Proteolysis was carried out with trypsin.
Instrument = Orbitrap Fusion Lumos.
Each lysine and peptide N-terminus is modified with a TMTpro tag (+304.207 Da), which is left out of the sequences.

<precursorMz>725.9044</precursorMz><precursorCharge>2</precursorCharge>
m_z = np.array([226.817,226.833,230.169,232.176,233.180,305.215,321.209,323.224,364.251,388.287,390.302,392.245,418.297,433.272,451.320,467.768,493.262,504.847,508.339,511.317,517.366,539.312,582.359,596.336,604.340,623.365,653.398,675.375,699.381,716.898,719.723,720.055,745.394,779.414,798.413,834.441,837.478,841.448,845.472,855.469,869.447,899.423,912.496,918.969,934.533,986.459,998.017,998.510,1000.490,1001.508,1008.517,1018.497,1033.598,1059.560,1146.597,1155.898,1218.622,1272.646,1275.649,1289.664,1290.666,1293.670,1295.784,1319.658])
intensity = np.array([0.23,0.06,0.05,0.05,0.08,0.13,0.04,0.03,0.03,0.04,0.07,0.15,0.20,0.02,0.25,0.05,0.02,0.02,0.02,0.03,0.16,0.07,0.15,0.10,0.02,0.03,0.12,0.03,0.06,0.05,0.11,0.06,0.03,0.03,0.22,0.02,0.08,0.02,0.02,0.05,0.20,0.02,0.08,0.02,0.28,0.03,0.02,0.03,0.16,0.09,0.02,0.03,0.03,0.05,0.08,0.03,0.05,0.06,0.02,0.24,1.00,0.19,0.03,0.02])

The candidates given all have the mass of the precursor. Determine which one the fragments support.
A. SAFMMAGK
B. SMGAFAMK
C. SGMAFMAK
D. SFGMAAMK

SFGMAAMK, labeled D. Counting the matched b and y ions gives 6 for A, 8 for B, 6 for C and 12 for D.

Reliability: 0.99
Interpreted peaks: 305.215 -> whole tag; 364.251 -> a1; 392.245 -> b1; 451.320 -> y1; 511.317 -> a2; 539.312 -> b2; 582.359 -> y2; 596.336 -> b3; 653.398 -> y3; 716.898 -> parent-18(2+); 798.413 -> b5; 855.469 -> y5; 869.447 -> b6; 912.496 -> y6; 1000.490 -> b7; 1059.560 -> y7